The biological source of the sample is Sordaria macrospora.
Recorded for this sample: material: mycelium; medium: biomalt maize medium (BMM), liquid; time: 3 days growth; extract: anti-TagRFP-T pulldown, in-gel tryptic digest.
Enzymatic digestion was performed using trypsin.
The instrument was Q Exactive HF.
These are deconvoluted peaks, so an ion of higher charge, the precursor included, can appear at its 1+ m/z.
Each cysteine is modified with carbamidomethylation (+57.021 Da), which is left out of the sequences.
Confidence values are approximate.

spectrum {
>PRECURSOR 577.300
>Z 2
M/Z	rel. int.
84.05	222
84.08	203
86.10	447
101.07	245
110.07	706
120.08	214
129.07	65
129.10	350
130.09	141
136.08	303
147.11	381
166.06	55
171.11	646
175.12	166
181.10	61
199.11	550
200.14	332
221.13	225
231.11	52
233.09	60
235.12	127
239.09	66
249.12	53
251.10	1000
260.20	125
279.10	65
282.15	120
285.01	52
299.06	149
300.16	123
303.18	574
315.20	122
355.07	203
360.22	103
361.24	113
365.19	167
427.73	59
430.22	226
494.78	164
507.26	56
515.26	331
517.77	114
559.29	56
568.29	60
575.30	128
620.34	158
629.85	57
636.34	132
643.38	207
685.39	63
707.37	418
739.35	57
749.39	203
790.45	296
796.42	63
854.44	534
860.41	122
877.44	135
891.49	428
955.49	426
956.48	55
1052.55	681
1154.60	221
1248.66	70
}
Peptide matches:
1. TPTFAM[Oxidation]QTLK [very strong, 99%]
Chemical formula: C51H84N12O16S
Monoisotopic mass: 1152.5849 Da
Source protein: J domain-containing protein (SMACR_02255, A0A8S8ZEA3)
Location: 584-593
Taxon: Sordaria macrospora
Precursor neutral mass: 1152.585 Da
Peak identities:
  147.11 y1
  260.20 y2
  361.24 y3
  636.34 y5
  707.37 y6
  854.44 y7
  427.73 y7++
  955.49 y8
  1052.55 y9
  199.11 b2
  300.16 b3
  129.10 y1-H2O
  130.09 y1-NH3
  643.38 y6-CH4SO
  790.45 y7-CH4SO
  891.49 y8-CH4SO
  517.77 y9-H2O++
  181.10 b2-H2O
  282.15 b3-H2O
  171.11 a2
  84.05 imm Q-NH3
  84.08 imm K-NH3
  86.10 imm L/I
  101.07 imm Q
  120.08 imm F